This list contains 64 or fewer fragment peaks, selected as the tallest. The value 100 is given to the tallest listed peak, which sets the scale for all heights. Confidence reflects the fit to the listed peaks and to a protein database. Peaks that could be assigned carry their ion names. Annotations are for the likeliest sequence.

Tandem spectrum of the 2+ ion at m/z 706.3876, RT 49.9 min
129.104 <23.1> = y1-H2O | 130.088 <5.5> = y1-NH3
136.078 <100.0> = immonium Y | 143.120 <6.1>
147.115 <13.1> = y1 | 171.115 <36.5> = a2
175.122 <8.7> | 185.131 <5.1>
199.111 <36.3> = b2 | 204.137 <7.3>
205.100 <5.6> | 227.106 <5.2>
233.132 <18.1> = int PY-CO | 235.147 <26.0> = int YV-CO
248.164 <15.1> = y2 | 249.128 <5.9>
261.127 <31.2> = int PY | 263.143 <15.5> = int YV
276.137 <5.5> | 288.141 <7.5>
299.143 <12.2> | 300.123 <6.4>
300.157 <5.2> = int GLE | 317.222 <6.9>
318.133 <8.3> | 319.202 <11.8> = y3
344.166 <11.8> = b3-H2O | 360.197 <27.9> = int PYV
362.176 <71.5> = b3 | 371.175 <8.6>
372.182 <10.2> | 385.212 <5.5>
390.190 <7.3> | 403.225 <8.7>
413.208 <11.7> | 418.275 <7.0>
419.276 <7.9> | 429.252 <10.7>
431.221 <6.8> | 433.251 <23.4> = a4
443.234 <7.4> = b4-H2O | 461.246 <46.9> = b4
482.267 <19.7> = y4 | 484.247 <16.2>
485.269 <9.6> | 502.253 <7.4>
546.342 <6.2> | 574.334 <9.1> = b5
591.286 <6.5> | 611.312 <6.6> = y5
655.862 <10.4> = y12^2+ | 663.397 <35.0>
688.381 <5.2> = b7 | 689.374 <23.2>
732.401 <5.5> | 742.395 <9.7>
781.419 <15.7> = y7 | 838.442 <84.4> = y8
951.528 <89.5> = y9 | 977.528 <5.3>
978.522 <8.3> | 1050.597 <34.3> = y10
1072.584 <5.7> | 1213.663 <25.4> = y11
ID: TPYVIGGLEYATK
Certainty: 0.99
Close rivals: none in contention
Modified residues: none
Formula: C66H102N14O20
Mass error: +15.0 ppm
Matched intensity: 72%
Protein: N-acetylmuramic acid 6-phosphate etherase (murQ, A0AAW8RF47)
Position in protein: 144-156
Observed mass: 1410.761 Da
Residues whose order the peaks leave open: none

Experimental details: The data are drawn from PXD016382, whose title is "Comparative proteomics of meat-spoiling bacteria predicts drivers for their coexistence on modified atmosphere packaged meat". Experimental condition: material: bacterial cells; medium: meat simulation medium; time: exponential growth phase. The sample was digested using trypsin. Acquisition: HCD on Q Exactive HF-X.